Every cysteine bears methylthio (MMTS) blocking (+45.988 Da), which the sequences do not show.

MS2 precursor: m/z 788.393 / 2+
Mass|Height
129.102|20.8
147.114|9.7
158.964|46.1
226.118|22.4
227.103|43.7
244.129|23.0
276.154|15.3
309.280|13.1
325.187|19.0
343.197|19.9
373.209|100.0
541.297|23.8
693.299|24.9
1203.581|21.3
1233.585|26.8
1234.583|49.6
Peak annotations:
* 129.102 = y1-H2O
* 147.114 = y1
* 226.118 = b2-H2O
* 227.103 = b2-NH3
* 244.129 = b2
* 276.154 = y2
* 325.187 = b3-H2O
* 343.197 = b3
* 373.209 = y3
* 541.297 = y5
* 693.299 = int. PDSQQH
* 1203.581 = b11
* 1233.585 = y11
Ranked matches:
1. KDVPDSQQHPAPEK [90%]
Modified residues: none
Molecular formula: C67H106N20O24
Calculated monoisotopic mass: 1574.7689 Da
Cleavages seen: 6 of 13
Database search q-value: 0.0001
Organism: Homo sapiens
Measured neutral mass: 1574.771 Da
Order taken from the database: K1-D2, P4-H9, P10-A11

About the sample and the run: Sampled organism(s): Homo sapiens. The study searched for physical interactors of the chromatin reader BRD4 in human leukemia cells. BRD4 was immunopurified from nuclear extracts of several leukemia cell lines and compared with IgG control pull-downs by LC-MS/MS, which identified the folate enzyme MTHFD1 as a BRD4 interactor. Recorded for this sample: material: nuclear extract of leukemia cells; treatment: anti-BRD4 pull-down; extract: BRD4 immunopurification, on-bead digest. enzyme=trypsin. Acquisition details: instrument Q Exactive, fragmentation HCD.